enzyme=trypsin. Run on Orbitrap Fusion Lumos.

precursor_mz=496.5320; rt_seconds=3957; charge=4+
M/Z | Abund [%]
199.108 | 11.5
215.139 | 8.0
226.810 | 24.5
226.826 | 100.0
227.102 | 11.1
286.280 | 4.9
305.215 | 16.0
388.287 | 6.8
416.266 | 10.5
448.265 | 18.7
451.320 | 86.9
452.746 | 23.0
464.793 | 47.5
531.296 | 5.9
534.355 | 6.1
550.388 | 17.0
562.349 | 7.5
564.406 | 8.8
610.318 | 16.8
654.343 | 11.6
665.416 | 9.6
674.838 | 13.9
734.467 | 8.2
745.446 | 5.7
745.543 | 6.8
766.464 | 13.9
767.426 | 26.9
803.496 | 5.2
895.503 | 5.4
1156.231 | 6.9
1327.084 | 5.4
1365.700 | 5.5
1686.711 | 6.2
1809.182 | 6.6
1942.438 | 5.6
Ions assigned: tag ion (305.215); y1 (451.320); b5^2 (452.746); y2 (564.406); b8^2 (610.318); b3 (654.343); b9^2 (674.838); b4 (767.426)
Proposed sequence: (tmtpro)-GYEIHISDEALK(tmtpro), 99%
Mods: a TMTpro tag on the N-terminus and a TMTpro tag on K12
Theoretical neutral mass: 1982.0970 Da
Error: +1.0 ppm
Share of listed intensity explained: 35%
Backbone bonds with an ion: 7 of 11
Order taken from the database: G1-E3, I6-D8